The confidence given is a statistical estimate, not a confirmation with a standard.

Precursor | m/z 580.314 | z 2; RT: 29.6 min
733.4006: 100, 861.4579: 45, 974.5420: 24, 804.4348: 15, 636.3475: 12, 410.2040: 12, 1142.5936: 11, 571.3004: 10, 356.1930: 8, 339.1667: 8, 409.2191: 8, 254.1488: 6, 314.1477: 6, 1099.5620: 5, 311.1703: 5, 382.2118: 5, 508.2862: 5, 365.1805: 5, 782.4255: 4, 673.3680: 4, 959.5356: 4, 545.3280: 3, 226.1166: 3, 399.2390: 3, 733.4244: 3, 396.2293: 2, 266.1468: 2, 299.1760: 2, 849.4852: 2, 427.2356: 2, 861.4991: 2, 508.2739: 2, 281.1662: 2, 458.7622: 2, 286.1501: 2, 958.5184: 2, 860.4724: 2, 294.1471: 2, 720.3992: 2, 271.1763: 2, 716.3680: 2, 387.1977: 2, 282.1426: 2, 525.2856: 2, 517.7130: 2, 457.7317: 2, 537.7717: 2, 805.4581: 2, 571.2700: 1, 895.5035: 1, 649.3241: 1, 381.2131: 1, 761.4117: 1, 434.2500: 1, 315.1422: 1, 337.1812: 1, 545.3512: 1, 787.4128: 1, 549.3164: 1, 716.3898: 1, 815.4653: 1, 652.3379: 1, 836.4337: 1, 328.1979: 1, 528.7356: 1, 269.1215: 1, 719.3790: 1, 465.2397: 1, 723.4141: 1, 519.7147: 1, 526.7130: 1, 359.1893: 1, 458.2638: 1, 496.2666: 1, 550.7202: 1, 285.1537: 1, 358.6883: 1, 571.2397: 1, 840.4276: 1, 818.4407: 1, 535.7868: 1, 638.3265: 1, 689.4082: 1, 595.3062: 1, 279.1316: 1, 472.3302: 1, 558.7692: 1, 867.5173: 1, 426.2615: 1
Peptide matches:
1) ANIGAPQVAYR [99%]
Elemental formula: C51H82N16O15; Monoisotopic mass: 1158.6146 Da; Intensity explained: 63%; Protein: Elongation factor G (fusA, B8H414); Location: 474-484; Species: Caulobacter vibrioides
Peak assignments: 409.2191 y3, 508.2862 y4, 636.3475 y5, 733.4006 y6, 804.4348 y7, 861.4579 y8, 974.5420 y9, 299.1760 b3, 356.1930 b4, 427.2356 b5, 652.3379 b7, 716.3680 y6-NH3, 358.6883 y6-NH3^2+, 787.4128 y7-NH3, 282.1426 b3-NH3, 339.1667 b4-NH3, 410.2040 b5-NH3, 271.1763 a3, 328.1979 a4, 226.1166 internal PQ, 285.1537 internal NIG

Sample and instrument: The biological source of the sample is Caulobacter vibrioides NA1000. The digestion used trypsin. Instrument for these spectra: timsTOF Pro.